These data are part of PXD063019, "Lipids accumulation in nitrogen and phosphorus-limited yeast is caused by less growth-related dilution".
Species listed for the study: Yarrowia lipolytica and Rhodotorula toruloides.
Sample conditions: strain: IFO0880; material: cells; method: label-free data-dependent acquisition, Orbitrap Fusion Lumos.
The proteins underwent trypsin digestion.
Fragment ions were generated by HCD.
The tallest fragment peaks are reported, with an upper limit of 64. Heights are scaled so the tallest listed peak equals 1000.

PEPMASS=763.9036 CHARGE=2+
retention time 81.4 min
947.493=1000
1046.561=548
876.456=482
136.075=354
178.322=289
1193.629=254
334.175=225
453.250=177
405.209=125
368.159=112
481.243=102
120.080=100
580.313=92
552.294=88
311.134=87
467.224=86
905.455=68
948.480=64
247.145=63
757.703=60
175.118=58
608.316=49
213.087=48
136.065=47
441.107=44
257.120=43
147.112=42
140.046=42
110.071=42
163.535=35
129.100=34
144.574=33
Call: LGYFVANPLFTER
Assignment confidence: confident, 99%
Calculated monoisotopic mass: 1525.7929 Da | Precursor error: -0.2 ppm | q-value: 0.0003 | Residues the ladder does not order: L1-Y3, N7-F10, T11-E12
Explained peaks:
947.493=1000 [y8]
1046.561=548 [y9]
876.456=482 [y7]
136.075=354 [imm. Y]
178.322=289 [?]
1193.629=254 [y10]
334.175=225 [b3]
453.250=177 [a4]
405.209=125 [y3]
368.159=112 [internal GYF]
481.243=102 [b4]
120.080=100 [imm. F]
580.313=92 [b5]
552.294=88 [?]
311.134=87 [?]
467.224=86 [internal GYFV]
905.455=68 [?]
948.480=64 [?]
247.145=63 [internal FV]
757.703=60 [?]
175.118=58 [y1]
608.316=49 [?]
213.087=48 [?]
136.065=47 [?]
441.107=44 [?]
257.120=43 [?]
147.112=42 [?]
140.046=42 [?]
110.071=42 [?]
163.535=35 [?]
129.100=34 [?]
144.574=33 [?]